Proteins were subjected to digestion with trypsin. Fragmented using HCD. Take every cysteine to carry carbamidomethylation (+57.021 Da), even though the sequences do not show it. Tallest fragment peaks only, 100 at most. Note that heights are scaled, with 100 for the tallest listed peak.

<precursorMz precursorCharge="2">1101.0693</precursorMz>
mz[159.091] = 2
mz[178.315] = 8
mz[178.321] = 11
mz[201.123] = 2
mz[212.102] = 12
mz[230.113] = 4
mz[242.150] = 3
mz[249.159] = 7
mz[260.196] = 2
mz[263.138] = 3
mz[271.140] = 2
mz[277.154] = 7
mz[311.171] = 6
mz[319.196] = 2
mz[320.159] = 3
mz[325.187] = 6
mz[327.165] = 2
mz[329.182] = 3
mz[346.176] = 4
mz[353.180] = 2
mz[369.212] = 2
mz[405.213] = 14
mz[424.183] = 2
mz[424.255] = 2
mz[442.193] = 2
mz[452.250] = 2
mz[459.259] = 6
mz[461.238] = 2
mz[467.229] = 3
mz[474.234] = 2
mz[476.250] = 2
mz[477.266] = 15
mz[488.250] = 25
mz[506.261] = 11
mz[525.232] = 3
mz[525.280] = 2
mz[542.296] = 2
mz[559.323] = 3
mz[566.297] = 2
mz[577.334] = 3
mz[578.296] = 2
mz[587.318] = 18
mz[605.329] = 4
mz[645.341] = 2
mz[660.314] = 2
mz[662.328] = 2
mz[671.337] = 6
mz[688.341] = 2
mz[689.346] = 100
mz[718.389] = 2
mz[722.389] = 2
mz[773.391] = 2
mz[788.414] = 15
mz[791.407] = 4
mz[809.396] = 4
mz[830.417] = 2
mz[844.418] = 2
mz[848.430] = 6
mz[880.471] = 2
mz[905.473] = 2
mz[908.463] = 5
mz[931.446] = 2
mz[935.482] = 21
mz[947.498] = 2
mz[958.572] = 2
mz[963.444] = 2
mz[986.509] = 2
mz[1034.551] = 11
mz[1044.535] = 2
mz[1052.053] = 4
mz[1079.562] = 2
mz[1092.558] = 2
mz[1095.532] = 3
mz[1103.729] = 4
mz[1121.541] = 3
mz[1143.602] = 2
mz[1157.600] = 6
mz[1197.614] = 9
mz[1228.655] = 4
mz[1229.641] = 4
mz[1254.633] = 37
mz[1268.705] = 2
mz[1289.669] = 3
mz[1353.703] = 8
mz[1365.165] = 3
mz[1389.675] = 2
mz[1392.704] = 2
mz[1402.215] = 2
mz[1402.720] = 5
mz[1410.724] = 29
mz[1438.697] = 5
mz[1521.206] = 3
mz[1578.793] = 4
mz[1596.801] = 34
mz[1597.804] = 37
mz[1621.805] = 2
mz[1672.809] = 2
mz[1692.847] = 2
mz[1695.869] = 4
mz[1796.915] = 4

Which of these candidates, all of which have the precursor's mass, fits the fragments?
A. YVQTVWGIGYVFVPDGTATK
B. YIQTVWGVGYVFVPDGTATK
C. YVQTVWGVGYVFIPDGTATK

B, namely YIQTVWGVGYVFVPDGTATK.

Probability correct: 99%
Labelled peaks:
159.091 Imm-W
201.123 int(TV)
212.102 int(QT-18)
230.113 int(QT)
242.150 int(IQ)
249.159 a2
263.138 int(YV)
277.154 b2
311.171 int(QTV-18)
319.196 y3
320.159 int(VGY)
329.182 int(QTV)
405.213 b3
442.193 int(PDGTA)
459.259 y5-18
467.229 int(GYVF)
477.266 y5
488.250 b4-18
506.261 b4
577.334 a5
587.318 b5-18
605.329 b5
671.337 y7-18
689.346 y7
773.391 b6-18
788.414 y8
791.407 b6
830.417 b7-18
848.430 b7
935.482 y9
947.498 b8
986.509 b9-18
1034.551 y10
1092.558 precursor-17^2
1197.614 y11
1254.633 y12
1353.703 y13
1392.704 y14-18
1410.724 y14
1578.793 y15-18
1596.801 y15
1597.804 y15 isotope
1695.869 y16
1796.915 y17